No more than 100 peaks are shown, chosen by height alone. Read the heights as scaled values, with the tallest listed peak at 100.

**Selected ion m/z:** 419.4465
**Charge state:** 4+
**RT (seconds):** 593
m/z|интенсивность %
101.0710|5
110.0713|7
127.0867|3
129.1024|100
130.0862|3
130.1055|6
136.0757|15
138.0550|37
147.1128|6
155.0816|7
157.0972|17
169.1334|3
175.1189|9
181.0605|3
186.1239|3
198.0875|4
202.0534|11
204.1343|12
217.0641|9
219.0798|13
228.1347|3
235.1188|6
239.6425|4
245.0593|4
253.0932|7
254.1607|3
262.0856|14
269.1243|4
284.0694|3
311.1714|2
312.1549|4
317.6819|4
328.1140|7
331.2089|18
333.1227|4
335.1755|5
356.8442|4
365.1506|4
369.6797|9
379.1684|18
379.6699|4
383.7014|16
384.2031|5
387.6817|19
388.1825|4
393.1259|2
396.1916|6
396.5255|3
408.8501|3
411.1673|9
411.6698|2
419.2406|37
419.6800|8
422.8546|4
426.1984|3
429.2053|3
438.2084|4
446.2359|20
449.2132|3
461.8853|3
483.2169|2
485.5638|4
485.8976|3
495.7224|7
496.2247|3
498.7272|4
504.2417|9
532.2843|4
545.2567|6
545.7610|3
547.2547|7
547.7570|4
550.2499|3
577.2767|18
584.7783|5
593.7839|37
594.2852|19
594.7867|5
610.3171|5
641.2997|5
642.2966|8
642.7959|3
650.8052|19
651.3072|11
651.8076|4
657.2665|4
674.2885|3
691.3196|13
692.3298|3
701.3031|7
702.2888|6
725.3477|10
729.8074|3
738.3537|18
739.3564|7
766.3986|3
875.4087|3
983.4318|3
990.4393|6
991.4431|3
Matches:
1. GVAM(ox)NPVDHPHGGGEGK | 99%
Mods: oxidation on M4 | Formula: C69H107N23O24S | Precursor error: -0.7 ppm | Explained intensity: 45% | Backbone bonds with an ion: 12 of 16 | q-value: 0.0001 | Source protein: Large ribosomal subunit protein uL2 (rplB, D6B586) | Location: 223-239 | Precursor neutral mass: 1673.757 Da
Matched peaks: 147.1128 (y1 +K); 204.1343 (y2 +G); 504.2417 (y6); 641.2997 (y7 +H); 738.3537 (y8 +P); 369.6797 (y8^2+); 875.4087 (y9 +H); 438.2084 (y9^2+); 990.4393 (y10 +D); 495.7224 (y10^2+); 545.2567 (y11^2+ +V); 593.7839 (y12^2+ +P); 396.1916 (y12^3+); 650.8052 (y13^2+ +N); 483.2169 (y14^3+ +M(ox)); 157.0972 (b2 +GV); 228.1347 (b3 +A); 130.0862 (y1-NH3); 186.1239 (y2-H2O); 429.2053 (y5-H2O); 584.7783 (y12-H2O^2+); 642.2966 (y13-NH3^2+); 311.1714 (b4-CH4SO); 129.1024 (a2); 312.1549 (int(PVD)); 333.1227 (int(AM(ox)N)); 426.1984 (int(NPVD)); 449.2132 (int(PVDH)); 110.0713 (immonium H); 130.1055 (a2 isotope); 396.5255 (y12^3+ isotope); 496.2247 (y10^2+ isotope); 545.7610 (y11^2+ isotope); 594.2852 (y12^2+ isotope); 594.7867 (y12^2+ 2nd isotope); 642.7959 (y13-NH3^2+ isotope); 651.3072 (y13^2+ isotope); 651.8076 (y13^2+ 2nd isotope); 739.3564 (y8 isotope); 991.4431 (y10 isotope)
Likely co-fragmented peptide: M(ox)NMDGVR (2+, m/z 419.68): 175.1189 (y1); 262.0856 (b2); 331.2089 (y3); 393.1259 (b3); 446.2359 (y4); 577.2767 (y5); 691.3196 (y6)

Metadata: Peptides were generated by digestion with trypsin. Peptides were fragmented with HCD and the spectra were recorded on Orbitrap Exploris 480.